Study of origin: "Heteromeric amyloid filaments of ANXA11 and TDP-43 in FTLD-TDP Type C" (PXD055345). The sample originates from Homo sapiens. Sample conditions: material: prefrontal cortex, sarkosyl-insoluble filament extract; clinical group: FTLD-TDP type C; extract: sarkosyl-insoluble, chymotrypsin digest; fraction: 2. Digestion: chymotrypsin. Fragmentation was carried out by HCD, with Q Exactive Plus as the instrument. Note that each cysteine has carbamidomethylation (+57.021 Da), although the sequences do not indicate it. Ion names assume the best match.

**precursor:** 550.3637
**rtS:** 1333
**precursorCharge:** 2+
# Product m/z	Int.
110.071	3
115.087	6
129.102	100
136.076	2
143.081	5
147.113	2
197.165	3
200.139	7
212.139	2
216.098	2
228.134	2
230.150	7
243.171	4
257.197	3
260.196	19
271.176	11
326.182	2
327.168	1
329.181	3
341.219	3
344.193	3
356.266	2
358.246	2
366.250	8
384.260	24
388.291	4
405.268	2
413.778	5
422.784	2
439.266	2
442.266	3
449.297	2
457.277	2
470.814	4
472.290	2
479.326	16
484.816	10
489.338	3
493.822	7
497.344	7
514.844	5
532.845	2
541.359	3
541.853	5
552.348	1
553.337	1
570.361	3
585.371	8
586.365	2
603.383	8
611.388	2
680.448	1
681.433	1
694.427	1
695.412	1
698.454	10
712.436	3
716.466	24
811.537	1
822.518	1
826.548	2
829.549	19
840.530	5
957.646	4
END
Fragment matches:
ion	m/z
y(2) +KL	260.196
y(3) +K	388.291
y(4) +T	489.338
y(5) +N	603.383
y(6) +I	716.466
y(7) +I	829.549
y(8) +K	957.646
y(8)^2+	479.326
y(9)^2+ +A	514.844
b(2) +AA	143.081
b(3) +K	271.176
b(4) +I	384.260
b(5) +I	497.344
b(6) +N	611.388
b(7) +T	712.436
b(8) +K	840.530
b(9)^2+ +K	484.816
y(2)-NH3	243.171
y(5)-H2O	585.371
y(6)-H2O	698.454
y(7)-H2O	811.537
y(8)-NH3^2+	470.814
b(4)-H2O	366.250
b(7)-H2O	694.427
b(7)-NH3	695.412
b(8)-H2O	822.518
a(2)	115.087
a(4)	356.266
precursor-H2O^2+	541.359
precursor-NH3^2+	541.853
int AK	200.139
int TK-H2O	212.139
int NT	216.098
int IN	228.134
int TK	230.150
int KK	257.197
int NTK-H2O	326.182
int INT	329.181
int IIN	341.219
int NTK	344.193
int TKK	358.246
int IINT	442.266
int INTK	457.277
int NTKK	472.290
Peptide call: AAKIINTKKL
Match confidence: secure
Modified residues: none
Calculated mass: 1098.7125 Da
Error: +0.3 ppm
Matched intensity: 64%
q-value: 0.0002
Residues the ladder does not order: none